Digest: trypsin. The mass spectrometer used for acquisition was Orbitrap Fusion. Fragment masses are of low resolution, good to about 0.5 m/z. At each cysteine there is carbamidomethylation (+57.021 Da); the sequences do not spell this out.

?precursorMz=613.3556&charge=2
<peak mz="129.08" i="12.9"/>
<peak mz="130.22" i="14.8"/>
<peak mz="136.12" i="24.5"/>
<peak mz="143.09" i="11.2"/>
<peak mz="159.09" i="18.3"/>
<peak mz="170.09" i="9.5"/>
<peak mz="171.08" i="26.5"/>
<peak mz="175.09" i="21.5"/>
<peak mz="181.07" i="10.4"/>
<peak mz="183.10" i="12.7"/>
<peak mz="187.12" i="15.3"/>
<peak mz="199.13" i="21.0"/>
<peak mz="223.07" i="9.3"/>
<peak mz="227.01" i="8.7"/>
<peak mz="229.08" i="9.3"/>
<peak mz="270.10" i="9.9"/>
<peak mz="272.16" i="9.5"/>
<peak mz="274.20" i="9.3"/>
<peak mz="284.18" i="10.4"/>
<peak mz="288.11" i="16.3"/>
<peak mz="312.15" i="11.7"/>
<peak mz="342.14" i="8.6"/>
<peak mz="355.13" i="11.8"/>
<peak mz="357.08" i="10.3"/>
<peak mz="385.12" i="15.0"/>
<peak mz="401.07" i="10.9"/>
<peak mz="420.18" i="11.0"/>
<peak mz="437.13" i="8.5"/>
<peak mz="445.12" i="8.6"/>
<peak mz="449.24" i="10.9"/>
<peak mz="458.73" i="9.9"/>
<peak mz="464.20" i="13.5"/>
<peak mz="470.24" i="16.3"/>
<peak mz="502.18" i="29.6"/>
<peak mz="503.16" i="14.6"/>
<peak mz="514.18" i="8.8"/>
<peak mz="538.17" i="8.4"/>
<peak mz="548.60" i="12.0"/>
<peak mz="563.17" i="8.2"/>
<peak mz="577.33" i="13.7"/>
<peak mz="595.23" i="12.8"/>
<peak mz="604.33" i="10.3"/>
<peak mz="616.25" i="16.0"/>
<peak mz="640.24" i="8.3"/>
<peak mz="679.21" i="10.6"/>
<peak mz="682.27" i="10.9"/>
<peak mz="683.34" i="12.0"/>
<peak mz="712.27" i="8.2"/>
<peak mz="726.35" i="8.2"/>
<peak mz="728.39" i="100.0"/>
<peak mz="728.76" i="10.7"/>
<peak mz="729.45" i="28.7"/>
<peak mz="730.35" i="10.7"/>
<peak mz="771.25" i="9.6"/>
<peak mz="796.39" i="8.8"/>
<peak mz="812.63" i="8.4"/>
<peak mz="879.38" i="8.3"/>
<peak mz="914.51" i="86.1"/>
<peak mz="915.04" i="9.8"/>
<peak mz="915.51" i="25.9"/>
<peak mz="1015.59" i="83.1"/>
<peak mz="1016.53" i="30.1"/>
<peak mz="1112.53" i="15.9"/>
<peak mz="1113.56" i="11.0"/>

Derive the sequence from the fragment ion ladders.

Since the precursor at m/z 613.3556 has charge 2+, its neutral mass is 1224.697 Da.

From a start of water plus a proton (19.018), the y ions read from the C-terminal end:
y1 175.09: +156.07 = R
y2 274.20: +99.11 = V
y4 502.18: +227.98 = a gap (could be D + L/I, or E + V, or M + P, or N + N, in either order)
y6 728.39: +226.21 = a gap (could be E + P, or L/I + L/I, in either order)
y7 914.51: +186.12 = W
y8 1015.59: +101.08 = T
y9 1112.53: +96.94 = P
From the final y ion to the full peptide (MH+): 113.17 = L/I

What the steps support is LPTW{226.21}{227.98}VR; they leave the rest open. Mass does not tell L from I, so L stands for either.

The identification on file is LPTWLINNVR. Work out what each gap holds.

LI accounts for the 226.21 gap (calc. 226.168).
NN accounts for the 227.98 gap (calc. 228.086).
Peptide mass: 1224.698 Da (calculated).

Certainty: 0.99
Interpreted peaks: y1 (175.09); y2 (274.20); y4 (502.18); y6 (728.39); y7 (914.51); y8 (1015.59); y9 (1112.53); b3 (312.15); a2 (183.10); a3 (284.18); a4 (470.24); parent-18^2+ (604.33); Imm-W (159.09); y8 M+1 (1016.53); y9 M+1 (1113.56)